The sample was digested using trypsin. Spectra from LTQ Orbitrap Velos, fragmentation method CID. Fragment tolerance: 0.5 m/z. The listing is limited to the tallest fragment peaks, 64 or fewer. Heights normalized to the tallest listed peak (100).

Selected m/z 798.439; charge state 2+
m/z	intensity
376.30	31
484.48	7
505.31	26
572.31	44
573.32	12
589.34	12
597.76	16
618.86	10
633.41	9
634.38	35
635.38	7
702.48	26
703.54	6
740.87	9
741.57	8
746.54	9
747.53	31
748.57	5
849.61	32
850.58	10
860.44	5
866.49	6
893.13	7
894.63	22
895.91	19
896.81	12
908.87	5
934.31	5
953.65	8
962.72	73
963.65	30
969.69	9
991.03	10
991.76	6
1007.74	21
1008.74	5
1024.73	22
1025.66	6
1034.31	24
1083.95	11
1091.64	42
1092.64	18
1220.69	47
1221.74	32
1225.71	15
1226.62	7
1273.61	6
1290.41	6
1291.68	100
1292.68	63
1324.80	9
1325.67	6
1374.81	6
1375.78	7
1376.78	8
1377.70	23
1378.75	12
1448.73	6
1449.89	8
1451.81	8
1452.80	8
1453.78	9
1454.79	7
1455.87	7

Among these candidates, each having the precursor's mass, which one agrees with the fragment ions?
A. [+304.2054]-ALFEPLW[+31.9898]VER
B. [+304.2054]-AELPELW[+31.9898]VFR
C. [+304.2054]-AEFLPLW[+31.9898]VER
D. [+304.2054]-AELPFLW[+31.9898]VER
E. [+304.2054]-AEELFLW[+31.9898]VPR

Answer: E, [+304.2054]-AEELFLW[+31.9898]VPR. The b and y ion matches total 3 for A, 5 for B, 5 for C, 6 for D and 14 for E.

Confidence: good, 90%
Interpreted peaks: 962.72 = y7+, 1220.69 = y9+, 572.31 = y4-NH3+, 1091.64 = y8+, 634.38 = b3+, 849.61 = y6+, 1221.74 = y9+ 13C, 376.30 = b1+, 747.53 = b4+, 963.65 = y7+ 13C, 505.31 = b2+, 702.48 = y5+, 894.63 = b5+, 1007.74 = b6+, 1092.64 = y8+ 13C, 1225.71 = b7+, 573.32 = y4-NH3+ 13C, 589.34 = y4+, 850.58 = y6+ 13C, 1324.80 = b8+, 1226.62 = b7+ 13C, 635.38 = b3+ 13C, 1325.67 = b8+ 13C, 703.54 = y5+ 13C, 866.49 = a5+, 1008.74 = b6+ 13C, 748.57 = b4+ 13C